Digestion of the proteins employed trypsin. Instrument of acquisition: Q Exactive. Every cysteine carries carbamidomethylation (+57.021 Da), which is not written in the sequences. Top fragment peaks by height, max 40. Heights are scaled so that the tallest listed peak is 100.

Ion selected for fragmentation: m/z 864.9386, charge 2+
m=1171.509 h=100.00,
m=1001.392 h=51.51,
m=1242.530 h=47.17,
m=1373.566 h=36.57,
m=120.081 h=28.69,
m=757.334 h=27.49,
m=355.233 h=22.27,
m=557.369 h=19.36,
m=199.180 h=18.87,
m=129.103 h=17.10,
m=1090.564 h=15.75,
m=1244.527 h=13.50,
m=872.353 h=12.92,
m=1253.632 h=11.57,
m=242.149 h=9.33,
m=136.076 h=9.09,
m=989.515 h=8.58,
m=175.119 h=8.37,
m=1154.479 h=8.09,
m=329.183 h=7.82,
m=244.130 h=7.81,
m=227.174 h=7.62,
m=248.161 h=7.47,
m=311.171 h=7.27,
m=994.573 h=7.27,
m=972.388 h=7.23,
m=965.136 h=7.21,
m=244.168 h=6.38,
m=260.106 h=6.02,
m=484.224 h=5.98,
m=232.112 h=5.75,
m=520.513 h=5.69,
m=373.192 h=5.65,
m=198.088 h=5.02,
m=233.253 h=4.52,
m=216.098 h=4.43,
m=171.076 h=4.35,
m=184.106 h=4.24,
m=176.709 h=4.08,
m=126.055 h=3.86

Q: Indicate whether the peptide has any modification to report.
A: No modification to report.

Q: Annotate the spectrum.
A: imm(F) (120.081) | y1-18 (129.103) | imm(Y) (136.076) | b2-18 (198.088) | b2 (216.098) | y2 (248.161) | b3-18 (311.171) | b3 (329.183) | y5 (557.369) | y9 (989.515) | y10 (1090.564) | y11 (1253.632)

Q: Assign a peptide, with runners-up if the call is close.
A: QSIFYTTDESPLVTK
Assignment confidence: 0.99
Other candidates: none found
Probably co-isolated: LLQMAGIEDCYTSAR (2+, m/z 864.41): y1 (175.119) | b2 (227.174) | b3 (355.233) | y6 (757.334) | y7 (872.353) | y10 (1171.509)